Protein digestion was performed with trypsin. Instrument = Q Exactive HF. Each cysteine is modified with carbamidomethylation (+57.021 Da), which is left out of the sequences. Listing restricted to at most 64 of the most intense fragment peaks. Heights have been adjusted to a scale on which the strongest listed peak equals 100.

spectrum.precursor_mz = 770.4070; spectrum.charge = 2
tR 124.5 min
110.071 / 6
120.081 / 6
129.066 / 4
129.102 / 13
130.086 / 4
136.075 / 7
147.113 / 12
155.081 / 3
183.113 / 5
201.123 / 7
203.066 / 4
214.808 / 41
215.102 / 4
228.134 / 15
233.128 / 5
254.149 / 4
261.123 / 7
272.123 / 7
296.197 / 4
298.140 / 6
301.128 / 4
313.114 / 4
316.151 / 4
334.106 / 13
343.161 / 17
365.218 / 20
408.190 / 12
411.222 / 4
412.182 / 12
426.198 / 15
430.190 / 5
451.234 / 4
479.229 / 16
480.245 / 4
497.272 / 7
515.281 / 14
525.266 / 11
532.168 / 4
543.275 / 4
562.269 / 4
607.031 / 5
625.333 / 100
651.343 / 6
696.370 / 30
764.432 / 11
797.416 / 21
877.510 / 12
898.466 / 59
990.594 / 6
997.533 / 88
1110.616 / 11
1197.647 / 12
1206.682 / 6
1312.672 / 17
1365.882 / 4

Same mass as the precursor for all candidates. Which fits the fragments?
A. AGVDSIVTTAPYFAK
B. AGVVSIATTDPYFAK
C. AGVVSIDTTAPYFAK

Option: A; peptide: AGVDSIVTTAPYFAK. Matched b and y ions: 15 for A, 6 for B and 9 for C.

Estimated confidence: 0.99
Labelled peaks: 120.081 -> immonium F; 129.066 -> b2; 129.102 -> y1-H2O; 130.086 -> y1-NH3; 136.075 -> immonium Y; 147.113 -> y1; 201.123 -> y2-NH3; 203.066 -> DS internal; 215.102 -> VD internal; 228.134 -> b3; 233.128 -> PY-CO internal; 261.123 -> PY internal; 272.123 -> GVD internal; 298.140 -> DSI-H2O internal; 316.151 -> DSI internal; 343.161 -> b4; 365.218 -> y3; 408.190 -> PYF internal; 412.182 -> b5-H2O; 430.190 -> b5; 479.229 -> APYF internal; 515.281 -> a6; 525.266 -> b6-H2O; 543.275 -> b6; 625.333 -> y5; 696.370 -> y6; 797.416 -> y7; 898.466 -> y8; 997.533 -> y9; 1110.616 -> y10; 1197.647 -> y11; 1312.672 -> y12
Likely interfering peptide: DAM(ox)SEIILNNLYK (2+), giving 334.106 -> b3; 651.343 -> y5; 764.432 -> y6; 877.510 -> y7; 990.594 -> y8